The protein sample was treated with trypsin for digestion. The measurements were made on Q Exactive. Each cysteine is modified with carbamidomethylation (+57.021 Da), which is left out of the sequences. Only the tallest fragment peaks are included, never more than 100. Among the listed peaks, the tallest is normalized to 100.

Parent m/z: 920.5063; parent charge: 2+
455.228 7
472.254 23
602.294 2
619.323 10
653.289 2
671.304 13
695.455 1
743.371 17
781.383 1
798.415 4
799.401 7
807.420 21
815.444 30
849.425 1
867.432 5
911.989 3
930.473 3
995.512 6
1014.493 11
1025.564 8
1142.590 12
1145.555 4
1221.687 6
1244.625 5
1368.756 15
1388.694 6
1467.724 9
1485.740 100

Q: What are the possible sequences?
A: IIKPGSVNTDPVFPNNK, 0.99

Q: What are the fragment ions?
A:
455.228: y4-17
472.254: y4
602.294: y5-17
619.323: y5
695.455: b7
743.371: y14^2
798.415: y7-17
807.420: y15^2
815.444: y7
911.989: prec-17^2
930.473: y8
1014.493: y9-17
1025.564: b10
1145.555: y10
1221.687: b12
1244.625: y11
1368.756: b13
1388.694: y13
1467.724: y14-18
1485.740: y14

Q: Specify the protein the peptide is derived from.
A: Photosystem I chlorophyll a/b-binding protein 2, chloroplastic (LHCA2, Q9SYW8), residues 159 to 175 (other genes whose proteins hold it: 2).